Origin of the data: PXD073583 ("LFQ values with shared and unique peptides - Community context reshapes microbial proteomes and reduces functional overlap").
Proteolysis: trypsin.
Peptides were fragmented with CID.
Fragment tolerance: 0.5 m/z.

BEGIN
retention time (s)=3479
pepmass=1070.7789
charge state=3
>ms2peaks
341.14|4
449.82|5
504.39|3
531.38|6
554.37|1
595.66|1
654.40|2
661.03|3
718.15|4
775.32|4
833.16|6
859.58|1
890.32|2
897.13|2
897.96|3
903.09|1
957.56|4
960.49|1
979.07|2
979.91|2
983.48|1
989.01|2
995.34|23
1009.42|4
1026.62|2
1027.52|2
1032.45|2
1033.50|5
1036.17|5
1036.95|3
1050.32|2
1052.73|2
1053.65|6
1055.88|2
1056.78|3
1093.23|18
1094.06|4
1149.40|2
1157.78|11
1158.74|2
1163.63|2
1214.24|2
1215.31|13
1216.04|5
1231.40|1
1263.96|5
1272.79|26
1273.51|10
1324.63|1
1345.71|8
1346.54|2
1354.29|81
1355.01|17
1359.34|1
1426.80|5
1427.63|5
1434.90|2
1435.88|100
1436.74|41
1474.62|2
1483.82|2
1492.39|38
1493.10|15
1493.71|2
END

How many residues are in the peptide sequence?
Its length is 26 residues.

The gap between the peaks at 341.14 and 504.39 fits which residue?
Gap of 163.25 observed, consistent with residue mass 163.06 for tyrosine (Y).

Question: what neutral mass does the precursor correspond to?
By the relation M = (m/z − 1.00728) × 3, M is 3209.315 Da.

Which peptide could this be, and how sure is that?
NLLYYDDEGGNYEDDNMQYEDEPRPR
How sure: 99%
Other possibilities: nothing close

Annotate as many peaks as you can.
654.40 y_5, 449.82 y_7²⁺, 531.38 y_8²⁺, 661.03 y_10²⁺, 775.32 y_12²⁺, 833.16 y_13²⁺, 979.07 y_15²⁺, 1036.17 y_16²⁺, 1093.23 y_18²⁺, 1157.78 y_19²⁺, 1215.31 y_20²⁺, 1272.79 y_21²⁺, 1354.29 y_22²⁺, 1435.88 y_23²⁺, 957.56 y_23³⁺, 1492.39 y_24²⁺, 995.34 y_24³⁺, 341.14 b_3, 504.39 b_4, 1009.42 b_8-NH3

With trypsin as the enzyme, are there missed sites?
No missed sites.

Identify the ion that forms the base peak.
The ion y_23²⁺ accounts for m/z 1435.88: the last 23 residues (YYDDEGGNYEDDNMQYEDEPRPR), charge 2+.

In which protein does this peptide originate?
Uncharacterized conserved protein YgiM, contains N-terminal SH3 domain, DUF1202 family (SAMN02745229_03133, A0A1M6BDZ8, Butyrivibrio fibrisolvens), residues 353 to 378.

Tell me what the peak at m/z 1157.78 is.
The m/z 1157.78 peak is y_19²⁺, meaning the last 19 residues (EGGNYEDDNMQYEDEPRPR), charge 2+.